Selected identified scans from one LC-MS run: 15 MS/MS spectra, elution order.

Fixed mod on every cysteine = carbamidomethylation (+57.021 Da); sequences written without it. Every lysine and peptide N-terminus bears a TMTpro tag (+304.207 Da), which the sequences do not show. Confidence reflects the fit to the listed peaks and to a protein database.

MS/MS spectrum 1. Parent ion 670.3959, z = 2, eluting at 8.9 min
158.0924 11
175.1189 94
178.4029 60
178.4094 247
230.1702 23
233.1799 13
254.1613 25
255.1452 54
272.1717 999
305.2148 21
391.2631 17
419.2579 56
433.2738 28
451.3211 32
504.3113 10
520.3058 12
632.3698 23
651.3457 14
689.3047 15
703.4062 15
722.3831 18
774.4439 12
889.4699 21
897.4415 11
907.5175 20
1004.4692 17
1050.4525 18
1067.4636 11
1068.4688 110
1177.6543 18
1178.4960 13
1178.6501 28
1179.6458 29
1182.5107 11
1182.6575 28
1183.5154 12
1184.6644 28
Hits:
1. QAQAADK	probable, 90%
Bond coverage: 6 of 6
Stretches of unproven order: none
Ion assignments:
mz,ion
305.2148,intact tag
433.2738,b1
451.3211,y1
504.3113,b2
632.3698,b3
703.4062,b4
774.4439,b5
889.4699,b6
907.5175,y6

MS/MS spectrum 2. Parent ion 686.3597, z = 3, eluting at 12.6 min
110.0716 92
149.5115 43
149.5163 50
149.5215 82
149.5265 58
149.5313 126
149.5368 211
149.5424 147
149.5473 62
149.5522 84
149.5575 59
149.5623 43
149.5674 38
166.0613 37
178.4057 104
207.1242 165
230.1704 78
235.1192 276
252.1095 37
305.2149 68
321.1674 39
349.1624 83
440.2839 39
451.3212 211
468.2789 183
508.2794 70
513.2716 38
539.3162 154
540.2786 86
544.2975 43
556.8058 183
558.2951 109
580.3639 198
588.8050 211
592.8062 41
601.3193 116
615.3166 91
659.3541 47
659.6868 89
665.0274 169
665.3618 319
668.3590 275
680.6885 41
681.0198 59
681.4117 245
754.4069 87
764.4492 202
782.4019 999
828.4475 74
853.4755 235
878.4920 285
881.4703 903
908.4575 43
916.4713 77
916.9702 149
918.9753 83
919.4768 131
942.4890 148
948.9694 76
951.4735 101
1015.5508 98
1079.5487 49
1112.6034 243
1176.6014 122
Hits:
1. YAENVPHNM[+15.9949]TEK	confident, 99%
Bond coverage: 11 of 11
Source protein: General transcription factor IIH subunit 1 (GTF2H1, P32780)
Stretches of unproven order: none
Ion assignments:
mz,ion
110.0716,H immonium
207.1242,internal PH-CO
235.1192,internal PH
252.1095,internal HN
305.2149,intact tag
349.1624,internal PHN
440.2839,a1
451.3212,y1
468.2789,b1
508.2794,y6-CH4SO++
539.3162,b2
540.2786,y6++
556.8058,y7-CH4SO++
558.2951,b7++
580.3639,y2
588.8050,y7++
615.3166,b8++
665.0274,precursor-CH4SO+++
665.3618,precursor-CH4SO+++ M+1
668.3590,b3
680.6885,precursor-NH3+++
681.0198,precursor-NH3+++ M+1
681.4117,y3
754.4069,a4
764.4492,y4-CH4SO
782.4019,b4
828.4475,y4
853.4755,a5
878.4920,y5-CH4SO
881.4703,b5
942.4890,y5
1015.5508,y6-CH4SO
1079.5487,y6
1112.6034,y7-CH4SO
1176.6014,y7

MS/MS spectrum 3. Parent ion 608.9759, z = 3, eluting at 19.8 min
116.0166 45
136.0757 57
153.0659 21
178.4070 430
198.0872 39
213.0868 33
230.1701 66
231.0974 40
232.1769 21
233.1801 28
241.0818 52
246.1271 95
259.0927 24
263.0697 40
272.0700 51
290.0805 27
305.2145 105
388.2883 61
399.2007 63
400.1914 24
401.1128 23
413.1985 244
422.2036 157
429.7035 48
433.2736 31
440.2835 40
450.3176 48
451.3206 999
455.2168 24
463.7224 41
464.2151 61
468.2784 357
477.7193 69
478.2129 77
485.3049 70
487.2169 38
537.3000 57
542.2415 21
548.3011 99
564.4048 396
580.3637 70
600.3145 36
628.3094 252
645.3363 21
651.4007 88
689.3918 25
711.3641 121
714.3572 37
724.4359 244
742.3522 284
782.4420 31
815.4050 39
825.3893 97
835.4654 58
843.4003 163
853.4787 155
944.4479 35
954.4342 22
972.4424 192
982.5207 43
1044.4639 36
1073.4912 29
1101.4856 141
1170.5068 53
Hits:
1. YCNTEECLK	confident, 99%
Bond coverage: 8 of 8
Source protein: AT-rich interactive domain-containing protein 4B (ARID4B, Q4LE39)
Stretches of unproven order: none
Ion assignments:
mz,ion
136.0757,Y immonium
213.0868,internal TE-H2O
231.0974,internal TE
241.0818,internal EE-H2O
259.0927,internal EE
272.0700,internal EC-H2O
290.0805,internal EC
305.2145,intact tag
440.2835,a1
451.3206,y1
468.2784,b1
564.4048,y2
600.3145,a2
628.3094,b2
714.3572,a3
724.4359,y3
742.3522,b3
815.4050,a4
825.3893,b4-H2O
835.4654,y4-H2O
843.4003,b4
853.4787,y4
944.4479,a5
954.4342,b5-H2O
972.4424,b5
982.5207,y5
1073.4912,a6
1101.4856,b6

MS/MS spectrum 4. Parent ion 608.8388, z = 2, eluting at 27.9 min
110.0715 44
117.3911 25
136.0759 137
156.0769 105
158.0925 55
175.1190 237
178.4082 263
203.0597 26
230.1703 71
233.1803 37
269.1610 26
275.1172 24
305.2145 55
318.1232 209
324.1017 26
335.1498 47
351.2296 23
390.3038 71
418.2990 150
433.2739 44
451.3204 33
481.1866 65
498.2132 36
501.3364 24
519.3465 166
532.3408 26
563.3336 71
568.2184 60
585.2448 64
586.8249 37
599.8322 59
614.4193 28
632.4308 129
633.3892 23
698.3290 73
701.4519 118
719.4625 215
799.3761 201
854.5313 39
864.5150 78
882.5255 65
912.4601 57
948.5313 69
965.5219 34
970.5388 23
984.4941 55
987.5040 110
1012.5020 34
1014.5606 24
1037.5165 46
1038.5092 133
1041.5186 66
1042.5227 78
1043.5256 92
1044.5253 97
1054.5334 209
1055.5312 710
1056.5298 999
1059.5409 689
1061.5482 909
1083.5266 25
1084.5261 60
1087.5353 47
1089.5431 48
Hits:
1. LTISYCR	confident, 99%
Bond coverage: 6 of 6
Source protein: Large ribosomal subunit protein mL62 (MRPL58, Q14197)
Stretches of unproven order: none
Ion assignments:
mz,ion
136.0759,Y immonium
158.0925,y1-NH3
175.1190,y1
305.2145,intact tag
318.1232,y2-NH3
335.1498,y2
390.3038,a1
418.2990,b1
481.1866,y3-NH3
498.2132,y3
501.3364,b2-H2O
519.3465,b2
568.2184,y4-NH3
585.2448,y4
599.8322,precursor-H2O++
614.4193,b3-H2O
632.4308,b3
698.3290,y5
701.4519,b4-H2O
719.4625,b4
799.3761,y6
854.5313,a5
864.5150,b5-H2O
882.5255,b5

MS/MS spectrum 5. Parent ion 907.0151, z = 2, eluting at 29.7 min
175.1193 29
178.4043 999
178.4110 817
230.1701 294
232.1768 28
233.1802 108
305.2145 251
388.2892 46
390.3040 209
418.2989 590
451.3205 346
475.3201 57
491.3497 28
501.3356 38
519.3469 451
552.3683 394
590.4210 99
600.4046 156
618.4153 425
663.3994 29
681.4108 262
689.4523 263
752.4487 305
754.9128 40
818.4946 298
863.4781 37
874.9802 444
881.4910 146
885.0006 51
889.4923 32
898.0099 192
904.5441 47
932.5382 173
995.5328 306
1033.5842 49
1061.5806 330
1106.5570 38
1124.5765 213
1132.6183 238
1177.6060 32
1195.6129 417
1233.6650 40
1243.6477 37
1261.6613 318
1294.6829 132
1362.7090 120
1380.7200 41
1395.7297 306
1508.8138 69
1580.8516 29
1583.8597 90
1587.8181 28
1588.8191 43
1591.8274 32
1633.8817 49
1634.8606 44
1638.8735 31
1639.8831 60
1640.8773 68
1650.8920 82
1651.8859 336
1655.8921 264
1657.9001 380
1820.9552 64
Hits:
1. LTVAENEAETK	confident, 99%
Bond coverage: 10 of 10
Source protein: Bifunctional glutamate/proline--tRNA ligase (EPRS1, P07814)
Stretches of unproven order: none
Ion assignments:
mz,ion
305.2145,intact tag
390.3040,a1
418.2989,b1
451.3205,y1
491.3497,a2
501.3356,b2-H2O
519.3469,b2
552.3683,y2
590.4210,a3
600.4046,b3-H2O
618.4153,b3
663.3994,y3-H2O
681.4108,y3
689.4523,b4
752.4487,y4
818.4946,b5
863.4781,y5-H2O
881.4910,y5
898.0099,precursor-H2O++
904.5441,a6
932.5382,b6
995.5328,y6
1033.5842,a7
1061.5806,b7
1106.5570,y7-H2O
1124.5765,y7
1132.6183,b8
1177.6060,y8-H2O
1195.6129,y8
1233.6650,a9
1243.6477,b9-H2O
1261.6613,b9
1294.6829,y9
1362.7090,b10
1395.7297,y10

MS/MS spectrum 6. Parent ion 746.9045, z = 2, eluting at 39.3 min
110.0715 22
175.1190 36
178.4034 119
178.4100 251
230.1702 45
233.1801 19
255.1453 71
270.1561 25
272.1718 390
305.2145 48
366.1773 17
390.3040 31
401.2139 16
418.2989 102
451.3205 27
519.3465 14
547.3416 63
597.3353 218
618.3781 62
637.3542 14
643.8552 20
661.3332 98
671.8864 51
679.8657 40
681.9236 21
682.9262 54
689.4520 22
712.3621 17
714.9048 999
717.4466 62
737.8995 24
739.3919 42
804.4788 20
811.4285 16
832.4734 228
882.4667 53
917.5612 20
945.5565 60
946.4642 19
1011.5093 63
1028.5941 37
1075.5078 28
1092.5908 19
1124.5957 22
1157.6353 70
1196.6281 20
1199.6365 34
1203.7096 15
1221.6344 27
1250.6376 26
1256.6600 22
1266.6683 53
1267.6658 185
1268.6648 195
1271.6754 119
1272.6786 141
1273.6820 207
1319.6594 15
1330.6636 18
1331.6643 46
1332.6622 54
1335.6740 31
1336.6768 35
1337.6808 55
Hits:
1. LEAVDLM[+15.9949]EPR	confident, 99%
Bond coverage: 9 of 9
Stretches of unproven order: none
Ion assignments:
mz,ion
175.1190,y1
255.1453,y2-NH3
272.1718,y2
305.2145,intact tag
390.3040,a1
401.2139,y3
418.2989,b1
519.3465,a2
547.3416,b2
597.3353,y5-CH4SO
618.3781,b3
661.3332,y5
689.4520,a4
712.3621,y6-CH4SO
714.9048,precursor-CH4SO++
717.4466,b4
737.8995,precursor-H2O++
804.4788,a5
811.4285,y7-CH4SO
832.4734,b5
882.4667,y8-CH4SO
917.5612,a6
945.5565,b6
946.4642,y8
1011.5093,y9-CH4SO
1028.5941,b7-CH4SO
1075.5078,y9
1092.5908,b7
1157.6353,b8-CH4SO
1221.6344,b8

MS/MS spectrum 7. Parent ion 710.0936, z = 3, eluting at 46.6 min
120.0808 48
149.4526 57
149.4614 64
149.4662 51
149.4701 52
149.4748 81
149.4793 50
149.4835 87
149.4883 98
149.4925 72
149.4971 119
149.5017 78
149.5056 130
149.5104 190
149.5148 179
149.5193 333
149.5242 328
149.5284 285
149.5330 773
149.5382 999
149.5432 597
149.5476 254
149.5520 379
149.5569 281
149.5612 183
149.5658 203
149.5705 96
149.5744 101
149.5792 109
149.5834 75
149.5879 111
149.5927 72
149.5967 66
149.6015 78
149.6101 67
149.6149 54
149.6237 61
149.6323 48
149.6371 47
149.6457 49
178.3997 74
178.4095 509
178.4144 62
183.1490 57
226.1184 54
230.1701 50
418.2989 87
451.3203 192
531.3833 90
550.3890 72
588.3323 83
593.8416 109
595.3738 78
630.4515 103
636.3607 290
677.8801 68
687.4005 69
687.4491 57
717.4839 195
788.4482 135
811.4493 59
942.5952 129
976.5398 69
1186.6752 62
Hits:
1. IIVSPQPLSSDHVK	probable, 90%
Bond coverage: 9 of 13
Source protein: Serine/threonine-protein kinase NLK (NLK, Q9UBE8)
Stretches of unproven order: P5-Q6, P7-L8, S9-D11
Ion assignments:
mz,ion
418.2989,b1
451.3203,y1
531.3833,b2
550.3890,y2
593.8416,y8++
630.4515,b3
687.4491,y3
717.4839,b4
942.5952,b6
976.5398,y6
1186.6752,y8

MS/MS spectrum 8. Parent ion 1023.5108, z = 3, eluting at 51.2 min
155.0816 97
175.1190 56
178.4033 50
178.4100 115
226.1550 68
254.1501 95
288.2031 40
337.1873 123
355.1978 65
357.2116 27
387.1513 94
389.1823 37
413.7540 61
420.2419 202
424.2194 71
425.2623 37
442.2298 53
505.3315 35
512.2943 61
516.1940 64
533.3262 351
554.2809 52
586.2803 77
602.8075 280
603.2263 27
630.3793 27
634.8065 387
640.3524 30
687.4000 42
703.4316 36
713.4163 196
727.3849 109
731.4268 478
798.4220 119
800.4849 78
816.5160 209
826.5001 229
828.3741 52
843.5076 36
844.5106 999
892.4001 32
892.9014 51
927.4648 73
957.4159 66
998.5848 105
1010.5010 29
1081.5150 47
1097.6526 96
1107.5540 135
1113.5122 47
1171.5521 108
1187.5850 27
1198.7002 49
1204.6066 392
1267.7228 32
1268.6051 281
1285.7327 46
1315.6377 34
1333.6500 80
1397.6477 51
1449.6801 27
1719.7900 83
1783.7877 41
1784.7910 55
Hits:
1. DLPTIPGVTSPSSDEPPM[+15.9949]EASQSHLR	confident, 99%
Bond coverage: 20 of 25
Source protein: Eukaryotic translation initiation factor 4E-binding protein 1 (EIF4EBP1, Q13541)
Stretches of unproven order: P6-G7, P11-D14, P17-M18
Ion assignments:
mz,ion
155.0816,internal PG
175.1190,y1
254.1501,internal PGV
288.2031,y2
355.1978,internal PGVT
387.1513,internal PSSD
420.2419,b1
425.2623,y3
442.2298,internal PGVTS
505.3315,a2
512.2943,y4
516.1940,internal PSSDE
533.3262,b2
554.2809,y10-CH4SO++
586.2803,y10++
602.8075,y11-CH4SO++
630.3793,b3
634.8065,y11++
640.3524,y5
703.4316,a4
713.4163,b4-H2O
727.3849,y6
731.4268,b4
798.4220,y7
816.5160,a5
826.5001,b5-H2O
844.5106,b5
892.4001,y16++
892.9014,y16++ M+1
927.4648,y8
998.5848,b7
1010.5010,y9-CH4SO
1097.6526,b8
1107.5540,y10-CH4SO
1171.5521,y10
1198.7002,b9
1204.6066,y11-CH4SO
1267.7228,b10-H2O
1268.6051,y11
1285.7327,b10
1333.6500,y12-CH4SO
1397.6477,y12
1719.7900,y16-CH4SO
1783.7877,y16
1784.7910,y16 M+1

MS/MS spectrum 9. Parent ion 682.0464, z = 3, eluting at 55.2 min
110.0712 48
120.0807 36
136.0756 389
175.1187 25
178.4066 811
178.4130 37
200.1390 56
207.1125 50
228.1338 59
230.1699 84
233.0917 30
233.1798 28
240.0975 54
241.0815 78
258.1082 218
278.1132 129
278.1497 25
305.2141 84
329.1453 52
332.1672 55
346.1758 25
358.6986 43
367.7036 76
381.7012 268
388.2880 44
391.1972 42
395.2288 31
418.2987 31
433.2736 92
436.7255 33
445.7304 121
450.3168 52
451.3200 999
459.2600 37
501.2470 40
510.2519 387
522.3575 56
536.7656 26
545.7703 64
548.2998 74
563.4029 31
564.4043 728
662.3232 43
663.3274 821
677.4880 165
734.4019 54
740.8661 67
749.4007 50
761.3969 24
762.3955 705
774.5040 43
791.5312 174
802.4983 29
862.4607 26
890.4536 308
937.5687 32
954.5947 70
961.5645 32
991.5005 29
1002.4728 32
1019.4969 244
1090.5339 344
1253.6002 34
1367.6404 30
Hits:
1. QDDVQEAYNLIK	confident, 99%
Bond coverage: 11 of 11
Source protein: Intraflagellar transport protein 56 (IFT56, A0AVF1)
Stretches of unproven order: none
Ion assignments:
mz,ion
136.0756,Y immonium
200.1390,internal VQ-CO
228.1338,internal VQ
240.0975,internal QE-H2O
258.1082,internal QE
278.1132,internal YN
305.2141,intact tag
329.1453,internal QEA
391.1972,internal YNL
433.2736,b1
451.3200,y1
548.2998,b2
564.4043,y2
663.3274,b3
677.4880,y3
734.4019,a4
762.3955,b4
774.5040,y4-NH3
791.5312,y4
862.4607,a5
890.4536,b5
937.5687,y5-NH3
954.5947,y5
991.5005,a6
1002.4728,b6-NH3
1019.4969,b6
1090.5339,b7
1253.6002,b8
1367.6404,b9

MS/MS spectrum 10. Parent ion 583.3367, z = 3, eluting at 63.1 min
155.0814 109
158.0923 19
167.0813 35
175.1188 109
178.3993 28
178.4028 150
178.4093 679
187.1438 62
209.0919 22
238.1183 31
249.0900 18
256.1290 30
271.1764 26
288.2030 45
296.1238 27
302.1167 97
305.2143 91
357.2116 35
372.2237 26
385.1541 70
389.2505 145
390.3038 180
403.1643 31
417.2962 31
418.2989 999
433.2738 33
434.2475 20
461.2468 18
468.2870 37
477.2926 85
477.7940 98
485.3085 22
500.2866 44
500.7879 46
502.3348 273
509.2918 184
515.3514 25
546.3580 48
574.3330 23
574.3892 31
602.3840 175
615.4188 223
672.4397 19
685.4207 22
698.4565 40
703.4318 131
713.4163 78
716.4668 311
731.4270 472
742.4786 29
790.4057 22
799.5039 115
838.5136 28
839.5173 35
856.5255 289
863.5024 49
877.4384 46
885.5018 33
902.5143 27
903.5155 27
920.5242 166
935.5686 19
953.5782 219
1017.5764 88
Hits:
1. LPSEPGM[+15.9949]TLLTIR	confident, 99%
Bond coverage: 12 of 12
Source protein: Axin interactor, dorsalization-associated protein (AIDA, Q96BJ3)
Stretches of unproven order: none
Ion assignments:
mz,ion
155.0814,internal PG
158.0923,y1-NH3
175.1188,y1
249.0900,internal M[+15.9949]T
271.1764,y2-NH3
288.2030,y2
302.1167,internal PGM[+15.9949]
305.2143,intact tag
372.2237,y3-NH3
389.2505,y3
390.3038,a1
403.1643,internal PGM[+15.9949]T
418.2989,b1
477.2926,y9-CH4SO++
477.7940,y9-CH4SO++ M+1
485.3085,y4-NH3
500.2866,y9-H2O++
500.7879,y9-H2O++ M+1
502.3348,y4
509.2918,y9++
515.3514,b2
574.3892,a3
602.3840,b3
615.4188,y5
698.4565,y6-H2O
703.4318,a4
713.4163,b4-H2O
716.4668,y6
731.4270,b4
799.5039,y7-CH4SO
856.5255,y8-CH4SO
863.5024,y7
885.5018,b6
902.5143,y8-H2O
903.5155,y8-H2O M+1
920.5242,y8
953.5782,y9-CH4SO
1017.5764,y9

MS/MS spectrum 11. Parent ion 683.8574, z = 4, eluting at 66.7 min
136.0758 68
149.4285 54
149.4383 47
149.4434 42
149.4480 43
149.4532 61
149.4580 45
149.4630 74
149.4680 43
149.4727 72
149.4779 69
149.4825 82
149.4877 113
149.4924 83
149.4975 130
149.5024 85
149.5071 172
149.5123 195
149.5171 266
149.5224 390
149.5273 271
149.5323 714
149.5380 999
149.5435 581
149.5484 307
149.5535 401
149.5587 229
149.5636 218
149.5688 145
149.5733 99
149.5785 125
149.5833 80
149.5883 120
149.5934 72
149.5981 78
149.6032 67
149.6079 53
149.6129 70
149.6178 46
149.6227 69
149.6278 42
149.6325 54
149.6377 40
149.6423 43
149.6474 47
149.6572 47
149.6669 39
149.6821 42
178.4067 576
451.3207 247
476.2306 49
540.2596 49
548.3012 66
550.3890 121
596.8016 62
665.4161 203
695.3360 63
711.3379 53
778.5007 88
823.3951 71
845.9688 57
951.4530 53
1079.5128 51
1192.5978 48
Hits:
1. DQM[+15.9949]QQQLNDYEQLLDVK	probable, 90%
Bond coverage: 10 of 16
Source protein: Lamin-B1 (LMNB1, P20700)
Stretches of unproven order: D1-Q2, N8-L13
Ion assignments:
mz,ion
136.0758,Y immonium
451.3207,y1
548.3012,b2
550.3890,y2
665.4161,y3
695.3360,b3
778.5007,y4
823.3951,b4
951.4530,b5
1079.5128,b6
1192.5978,b7

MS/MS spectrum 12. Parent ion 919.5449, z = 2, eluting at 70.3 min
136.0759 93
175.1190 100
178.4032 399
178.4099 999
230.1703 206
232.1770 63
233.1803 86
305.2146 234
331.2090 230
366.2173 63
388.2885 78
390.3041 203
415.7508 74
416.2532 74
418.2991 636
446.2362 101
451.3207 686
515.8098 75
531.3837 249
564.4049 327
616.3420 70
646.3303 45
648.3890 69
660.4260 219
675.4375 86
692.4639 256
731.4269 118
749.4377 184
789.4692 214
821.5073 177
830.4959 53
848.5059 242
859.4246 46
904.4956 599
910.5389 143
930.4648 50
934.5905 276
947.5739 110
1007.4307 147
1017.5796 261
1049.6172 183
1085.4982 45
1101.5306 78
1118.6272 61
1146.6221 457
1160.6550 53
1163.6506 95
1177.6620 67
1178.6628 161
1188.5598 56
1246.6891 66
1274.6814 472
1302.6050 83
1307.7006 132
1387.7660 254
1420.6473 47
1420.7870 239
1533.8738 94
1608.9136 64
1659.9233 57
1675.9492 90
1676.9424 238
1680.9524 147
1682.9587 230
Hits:
1. ILEEDLEQIK	confident, 99%
Bond coverage: 9 of 9
Source protein: Centrosome-associated protein CEP250 (CEP250, Q9BV73)
Stretches of unproven order: none
Ion assignments:
mz,ion
305.2146,intact tag
390.3041,a1
418.2991,b1
451.3207,y1
531.3837,b2
564.4049,y2
660.4260,b3
675.4375,y3-NH3
692.4639,y3
789.4692,b4
821.5073,y4
904.4956,b5
910.5389,precursor-H2O++
934.5905,y5
1017.5796,b6
1049.6172,y6
1118.6272,a7
1146.6221,b7
1160.6550,y7-H2O
1178.6628,y7
1246.6891,a8
1274.6814,b8
1307.7006,y8
1387.7660,b9
1420.7870,y9

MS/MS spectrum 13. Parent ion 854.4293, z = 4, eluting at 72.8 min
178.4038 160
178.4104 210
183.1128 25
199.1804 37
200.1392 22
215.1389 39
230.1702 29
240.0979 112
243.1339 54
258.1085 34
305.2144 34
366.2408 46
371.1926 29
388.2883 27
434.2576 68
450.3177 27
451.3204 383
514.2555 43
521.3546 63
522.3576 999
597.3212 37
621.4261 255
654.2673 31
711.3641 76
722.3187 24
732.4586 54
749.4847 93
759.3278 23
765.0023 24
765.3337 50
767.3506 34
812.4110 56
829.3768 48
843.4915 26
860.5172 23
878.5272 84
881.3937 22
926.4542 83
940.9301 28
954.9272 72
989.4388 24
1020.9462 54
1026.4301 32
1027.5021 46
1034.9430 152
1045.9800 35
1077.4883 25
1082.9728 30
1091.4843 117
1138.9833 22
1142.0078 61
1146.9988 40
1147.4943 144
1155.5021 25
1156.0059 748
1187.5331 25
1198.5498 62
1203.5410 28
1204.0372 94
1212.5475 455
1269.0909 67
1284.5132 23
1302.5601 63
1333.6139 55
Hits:
1. EYNTNTCDQNLNHCLELIEQVAK	confident, 99%
Bond coverage: 18 of 22
Source protein: Mitochondria-eating protein (SPATA18, Q8TC71)
Stretches of unproven order: Q9-H13
Ion assignments:
mz,ion
215.1389,internal LE-CO
240.0979,internal EQ-H2O
243.1339,internal LE
258.1085,internal EQ
305.2144,intact tag
371.1926,internal IEQ
434.2576,b1
451.3204,y1
522.3576,y2
597.3212,b2
621.4261,y3
711.3641,b3
732.4586,y4-NH3
749.4847,y4
812.4110,b4
860.5172,y5-H2O
878.5272,y5
926.4542,b5
954.9272,b13++
1026.4301,b14-NH3++
1027.5021,b6
1034.9430,b14++
1082.9728,b15-NH3++
1091.4843,b15++
1146.9988,b16-H2O++
1147.4943,b16-NH3++
1156.0059,b16++
1187.5331,b7
1203.5410,b17-H2O++
1204.0372,b17-NH3++
1212.5475,b17++
1269.0909,b18++
1302.5601,b8
1333.6139,b19++

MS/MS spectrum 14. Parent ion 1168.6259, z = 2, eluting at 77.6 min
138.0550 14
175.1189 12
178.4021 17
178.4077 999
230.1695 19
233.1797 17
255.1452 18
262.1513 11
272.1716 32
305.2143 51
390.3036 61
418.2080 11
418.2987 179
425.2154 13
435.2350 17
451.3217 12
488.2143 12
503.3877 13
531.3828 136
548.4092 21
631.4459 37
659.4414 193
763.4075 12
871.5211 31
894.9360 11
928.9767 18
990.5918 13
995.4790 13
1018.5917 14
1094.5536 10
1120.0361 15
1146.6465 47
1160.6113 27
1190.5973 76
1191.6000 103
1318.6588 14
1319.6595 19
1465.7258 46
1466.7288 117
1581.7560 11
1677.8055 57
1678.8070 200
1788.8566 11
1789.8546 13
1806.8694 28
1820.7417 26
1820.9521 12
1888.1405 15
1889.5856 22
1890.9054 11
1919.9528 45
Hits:
1. LLQPDFQPVCASQLYPR	confident, 99%
Bond coverage: 10 of 16
Source protein: Dynactin subunit 4 (DCTN4, Q9UJW0)
Stretches of unproven order: P4-D5, P8-A11, S12-L14
Ion assignments:
mz,ion
175.1189,y1
255.1452,y2-NH3
272.1716,y2
305.2143,intact tag
390.3036,a1
418.2080,y3-NH3
418.2987,b1
435.2350,y3
488.2143,internal QPDF
503.3877,a2
531.3828,b2
631.4459,a3
659.4414,b3
763.4075,y6
871.5211,b5
990.5918,a6
1018.5917,b6
1146.6465,b7
1190.5973,y10
1191.6000,y10 M+1
1318.6588,y11
1319.6595,y11 M+1
1465.7258,y12
1677.8055,y14

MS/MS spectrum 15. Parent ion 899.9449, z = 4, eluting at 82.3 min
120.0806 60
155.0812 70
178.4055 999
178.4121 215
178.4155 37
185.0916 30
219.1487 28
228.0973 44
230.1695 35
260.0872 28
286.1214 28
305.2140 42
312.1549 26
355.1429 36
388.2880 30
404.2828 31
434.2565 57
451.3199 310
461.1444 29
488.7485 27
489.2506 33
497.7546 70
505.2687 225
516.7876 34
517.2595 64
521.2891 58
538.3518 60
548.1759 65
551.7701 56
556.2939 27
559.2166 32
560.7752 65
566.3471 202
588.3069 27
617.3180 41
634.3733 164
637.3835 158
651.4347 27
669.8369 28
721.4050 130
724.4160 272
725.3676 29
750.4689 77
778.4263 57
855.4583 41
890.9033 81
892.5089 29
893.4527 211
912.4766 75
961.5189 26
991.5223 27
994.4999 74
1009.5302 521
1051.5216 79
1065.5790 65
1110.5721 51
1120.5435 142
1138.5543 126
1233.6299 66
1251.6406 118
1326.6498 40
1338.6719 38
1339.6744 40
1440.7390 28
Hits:
1. ESLSGDTGSLSCDNALFVIDTTPGMSADK	confident, 99%
Bond coverage: 20 of 28
Source protein: Deoxynucleotidyltransferase terminal-interacting protein 2 (DNTTIP2, Q5QJE6)
Stretches of unproven order: C12-I19, D20-T21
Ion assignments:
mz,ion
120.0806,F immonium
155.0812,internal PG
260.0872,internal SGD
286.1214,internal PGM
305.2140,intact tag
434.2565,b1
451.3199,y1
461.1444,internal CDNA
505.2687,y7++
521.2891,b2
559.2166,internal PGMSAD
566.3471,y2
634.3733,b3
637.3835,y3
721.4050,b4
724.4160,y4
778.4263,b5
855.4583,y5
893.4527,b6
912.4766,y6
991.5223,y7-H2O
994.4999,b7
1009.5302,y7
1051.5216,b8
1110.5721,y8
1120.5435,b9-H2O
1138.5543,b9
1233.6299,b10-H2O
1251.6406,b10
1326.6498,y10
1338.6719,b11
1339.6744,b11 M+1

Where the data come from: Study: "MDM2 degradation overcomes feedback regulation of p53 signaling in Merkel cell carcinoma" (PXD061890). Origin (species): Homo sapiens. Enzymatic digestion was performed using trypsin. The instrument was Orbitrap Fusion Lumos, and the fragmentation method was HCD.